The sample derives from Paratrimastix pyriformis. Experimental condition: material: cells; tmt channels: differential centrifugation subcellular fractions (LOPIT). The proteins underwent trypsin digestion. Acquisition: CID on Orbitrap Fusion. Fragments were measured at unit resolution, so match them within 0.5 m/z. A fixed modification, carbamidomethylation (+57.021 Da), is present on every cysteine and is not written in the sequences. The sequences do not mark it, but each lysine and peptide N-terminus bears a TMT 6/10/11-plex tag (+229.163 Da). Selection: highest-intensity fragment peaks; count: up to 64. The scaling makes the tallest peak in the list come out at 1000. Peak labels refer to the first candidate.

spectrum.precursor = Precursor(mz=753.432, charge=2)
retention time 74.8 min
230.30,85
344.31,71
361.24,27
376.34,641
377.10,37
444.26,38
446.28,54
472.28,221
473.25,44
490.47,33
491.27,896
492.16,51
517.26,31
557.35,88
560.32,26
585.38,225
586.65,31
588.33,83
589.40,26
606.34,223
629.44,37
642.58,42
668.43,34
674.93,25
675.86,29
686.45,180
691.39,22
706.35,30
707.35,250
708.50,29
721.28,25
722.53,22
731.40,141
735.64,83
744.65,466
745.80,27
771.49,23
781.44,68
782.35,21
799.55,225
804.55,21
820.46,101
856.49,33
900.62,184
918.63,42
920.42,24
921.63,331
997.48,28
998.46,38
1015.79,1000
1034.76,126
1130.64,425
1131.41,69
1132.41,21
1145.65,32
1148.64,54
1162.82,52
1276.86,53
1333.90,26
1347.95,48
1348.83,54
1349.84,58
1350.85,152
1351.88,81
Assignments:
344.31: b1
376.34: y1
444.26: a2
472.28: b2
491.27: y2
492.16: y2 isotope
557.35: a3
585.38: b3
588.33: y3-H2O
606.34: y3
668.43: b4-H2O
686.45: b4
707.35: y4
708.50: y4 isotope
744.65: p-H2O++
771.49: a5
781.44: b5-H2O
782.35: b5-H2O isotope
799.55: b5
820.46: y5
900.62: b6
921.63: y6
1015.79: b7
1034.76: y7
1130.64: b8
1145.65: y8-NH3
1162.82: y8
Candidate: NQITITN[Deamidated]DK
Confidence: 99%
Mods: deamidation on N7
Elemental formula: C59[13C]8H114N14[15N]2O22
Monoisotopic mass: 1504.8503 Da
Bond coverage: 8 of 8
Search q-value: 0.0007
Protein match: Heat shock cognate 70 kDa protein (PAPYR_3570, A0ABQ8ULX2)
Organism: Paratrimastix pyriformis
Neutral mass: 1504.849 Da